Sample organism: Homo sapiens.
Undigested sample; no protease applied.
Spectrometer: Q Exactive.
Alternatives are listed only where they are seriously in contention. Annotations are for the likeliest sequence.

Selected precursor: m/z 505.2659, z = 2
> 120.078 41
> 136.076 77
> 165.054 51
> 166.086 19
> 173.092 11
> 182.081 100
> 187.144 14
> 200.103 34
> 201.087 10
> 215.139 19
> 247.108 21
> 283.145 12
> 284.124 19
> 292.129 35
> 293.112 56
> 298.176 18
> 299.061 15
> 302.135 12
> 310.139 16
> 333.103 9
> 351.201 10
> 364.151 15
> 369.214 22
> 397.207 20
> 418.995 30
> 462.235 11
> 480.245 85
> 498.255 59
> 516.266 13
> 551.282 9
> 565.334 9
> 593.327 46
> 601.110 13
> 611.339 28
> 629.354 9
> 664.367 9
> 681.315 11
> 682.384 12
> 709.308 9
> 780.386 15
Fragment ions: 136.076 (Imm-Y); 173.092 (a2); 182.081 (y1); 187.144 (int. TL-CO); 200.103 (int. AQ); 201.087 (b2); 215.139 (int. TL); 284.124 (b3-H2O); 292.129 (y2-H2O); 293.112 (y2-NH3); 302.135 (b3); 310.139 (y2); 364.151 (y3-NH3); 397.207 (b4-H2O); 498.255 (b5-H2O); 516.266 (b5); 611.339 (b6-H2O); 629.354 (b6)
Ranking:
1. EATLTIAQY: confident
Mass error: +4.4 ppm; Explained intensity: 54%; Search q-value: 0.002; Protein's organism: Homo sapiens; Measured neutral mass: 1008.517 Da